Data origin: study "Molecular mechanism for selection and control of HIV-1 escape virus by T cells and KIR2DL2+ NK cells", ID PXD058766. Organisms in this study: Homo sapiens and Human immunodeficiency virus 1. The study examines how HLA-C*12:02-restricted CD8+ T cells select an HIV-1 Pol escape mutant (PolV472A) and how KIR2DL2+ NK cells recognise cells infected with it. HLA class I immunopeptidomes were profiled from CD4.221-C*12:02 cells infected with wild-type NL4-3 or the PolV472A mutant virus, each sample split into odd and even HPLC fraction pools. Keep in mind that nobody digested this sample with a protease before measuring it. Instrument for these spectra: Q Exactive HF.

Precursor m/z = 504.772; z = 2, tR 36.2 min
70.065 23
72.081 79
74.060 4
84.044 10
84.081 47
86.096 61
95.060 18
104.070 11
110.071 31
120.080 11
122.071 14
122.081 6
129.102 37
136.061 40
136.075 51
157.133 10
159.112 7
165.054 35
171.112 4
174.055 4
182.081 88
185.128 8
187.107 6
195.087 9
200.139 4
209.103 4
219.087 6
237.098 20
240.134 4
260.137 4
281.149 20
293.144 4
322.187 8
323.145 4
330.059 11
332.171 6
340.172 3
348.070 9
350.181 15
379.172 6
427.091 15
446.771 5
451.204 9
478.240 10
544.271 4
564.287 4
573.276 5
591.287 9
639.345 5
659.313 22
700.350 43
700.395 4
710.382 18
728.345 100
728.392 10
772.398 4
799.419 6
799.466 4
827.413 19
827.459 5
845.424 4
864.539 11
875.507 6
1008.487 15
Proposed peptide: LAKEQASVY - 0.60
Marked peaks:
mz,ion
182.08,y1
281.15,y2
185.13,b2
728.39,b7
827.46,b8
710.38,b7-H2O
157.13,a2
700.40,a7
799.47,a8
72.08,V immonium
84.04,E-H2O immonium
84.08,K-NH3 immonium
86.10,L/I immonium
136.08,Y immonium